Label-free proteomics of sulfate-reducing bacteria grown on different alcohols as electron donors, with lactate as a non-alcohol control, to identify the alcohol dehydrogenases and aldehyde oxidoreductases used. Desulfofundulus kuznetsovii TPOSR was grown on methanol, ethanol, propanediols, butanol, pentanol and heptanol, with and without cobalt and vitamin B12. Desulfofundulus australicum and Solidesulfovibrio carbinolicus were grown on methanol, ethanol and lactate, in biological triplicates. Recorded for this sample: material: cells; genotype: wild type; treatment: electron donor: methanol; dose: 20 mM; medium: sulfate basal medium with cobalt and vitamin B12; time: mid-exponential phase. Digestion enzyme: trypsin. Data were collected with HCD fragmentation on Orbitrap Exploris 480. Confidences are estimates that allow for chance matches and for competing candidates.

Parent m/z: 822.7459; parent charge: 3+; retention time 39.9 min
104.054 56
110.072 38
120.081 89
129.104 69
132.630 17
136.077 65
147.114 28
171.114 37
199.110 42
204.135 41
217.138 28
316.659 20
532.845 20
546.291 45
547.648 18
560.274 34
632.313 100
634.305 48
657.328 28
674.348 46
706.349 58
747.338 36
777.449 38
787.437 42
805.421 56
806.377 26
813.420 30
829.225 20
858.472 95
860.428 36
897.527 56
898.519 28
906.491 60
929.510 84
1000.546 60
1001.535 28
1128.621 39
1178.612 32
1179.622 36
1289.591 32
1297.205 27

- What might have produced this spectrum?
  - LRGFGFVEMDDAGAAAAIQNLDGK | confident

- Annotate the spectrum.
  immonium M	104.054
immonium F	120.081
y_1-H2O	129.104
y_1	147.114
y_2	204.135
y_5	546.291
b_11++	634.305
y_6-NH3	657.328
y_6	674.348
y_15-H2O++	706.349
b_7	777.449
y_7	787.437
y_8	858.472
b_8	906.491
y_9	929.510
y_10	1000.546
y_12	1128.621

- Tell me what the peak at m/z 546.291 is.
  Peak at m/z 546.291, assigned y_5: the last 5 residues (NLDGK), charge 1+.